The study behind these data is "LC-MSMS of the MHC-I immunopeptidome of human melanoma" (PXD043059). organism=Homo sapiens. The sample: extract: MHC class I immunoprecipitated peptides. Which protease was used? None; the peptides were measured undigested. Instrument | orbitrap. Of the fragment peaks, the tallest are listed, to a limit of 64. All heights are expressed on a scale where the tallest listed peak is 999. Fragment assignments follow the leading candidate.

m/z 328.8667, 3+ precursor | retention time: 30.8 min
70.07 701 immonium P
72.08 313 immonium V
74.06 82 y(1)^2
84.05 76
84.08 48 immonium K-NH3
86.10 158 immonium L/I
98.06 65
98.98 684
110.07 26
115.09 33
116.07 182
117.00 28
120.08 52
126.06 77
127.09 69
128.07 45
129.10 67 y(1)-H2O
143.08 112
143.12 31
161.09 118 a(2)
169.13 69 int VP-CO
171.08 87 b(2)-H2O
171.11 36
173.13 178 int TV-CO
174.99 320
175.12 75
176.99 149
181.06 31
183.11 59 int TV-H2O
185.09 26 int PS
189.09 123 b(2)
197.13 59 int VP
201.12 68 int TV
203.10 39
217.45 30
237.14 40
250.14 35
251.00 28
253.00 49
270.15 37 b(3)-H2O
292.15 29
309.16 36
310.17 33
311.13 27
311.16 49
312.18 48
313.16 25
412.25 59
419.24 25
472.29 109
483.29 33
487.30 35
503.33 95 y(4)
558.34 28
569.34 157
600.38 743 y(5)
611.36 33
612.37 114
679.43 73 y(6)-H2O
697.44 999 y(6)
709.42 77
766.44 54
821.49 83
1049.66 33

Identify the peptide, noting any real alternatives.
STVPPSLRK (near certain)

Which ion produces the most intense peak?
Identity of m/z 697.44: y(6) - the last 6 residues (PPSLRK), charge 1+.

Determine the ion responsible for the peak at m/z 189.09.
m/z 189.09 is labelled b(2), which refers to the first 2 residues (ST), charge 1+.

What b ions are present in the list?
b2.